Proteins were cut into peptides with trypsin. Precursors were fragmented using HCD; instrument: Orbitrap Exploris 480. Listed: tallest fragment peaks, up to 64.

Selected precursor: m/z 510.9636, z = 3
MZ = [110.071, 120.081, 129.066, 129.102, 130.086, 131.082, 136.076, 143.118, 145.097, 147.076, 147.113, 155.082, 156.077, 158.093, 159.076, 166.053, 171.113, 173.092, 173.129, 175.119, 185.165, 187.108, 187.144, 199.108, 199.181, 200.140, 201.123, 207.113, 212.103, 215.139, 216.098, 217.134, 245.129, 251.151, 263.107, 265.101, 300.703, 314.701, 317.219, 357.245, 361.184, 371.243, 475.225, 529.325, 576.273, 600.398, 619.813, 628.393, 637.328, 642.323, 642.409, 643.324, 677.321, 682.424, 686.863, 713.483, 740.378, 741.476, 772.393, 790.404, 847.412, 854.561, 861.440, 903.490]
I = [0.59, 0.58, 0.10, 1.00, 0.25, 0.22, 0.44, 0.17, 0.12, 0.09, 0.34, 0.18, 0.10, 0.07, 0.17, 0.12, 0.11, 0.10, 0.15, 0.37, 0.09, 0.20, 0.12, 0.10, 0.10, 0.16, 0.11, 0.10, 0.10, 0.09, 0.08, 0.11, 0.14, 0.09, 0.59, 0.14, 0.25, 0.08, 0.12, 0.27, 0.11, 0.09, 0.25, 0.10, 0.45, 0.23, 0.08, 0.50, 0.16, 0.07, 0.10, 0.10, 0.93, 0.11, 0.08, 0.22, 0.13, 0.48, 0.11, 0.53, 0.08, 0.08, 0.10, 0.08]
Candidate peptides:
* KRPFVILTTNGER (prob. 0.99)
Monoisotopic mass: 1529.8678 Da
Mass error: +0.8 ppm
Intensity explained: 39%
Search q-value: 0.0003
Fragment matches: {"Imm-F": 120.08, "y1-NH3": 158.09, "y1": 175.12, "b5^2+": 314.70, "y3": 361.18, "b6^2+": 371.24, "y4": 475.23, "b4": 529.33, "y5": 576.27, "a5": 600.40, "b5": 628.39, "y6": 677.32, "a6": 713.48, "b6": 741.48, "y7-H2O": 772.39, "y7": 790.40, "b7": 854.56, "y8": 903.49}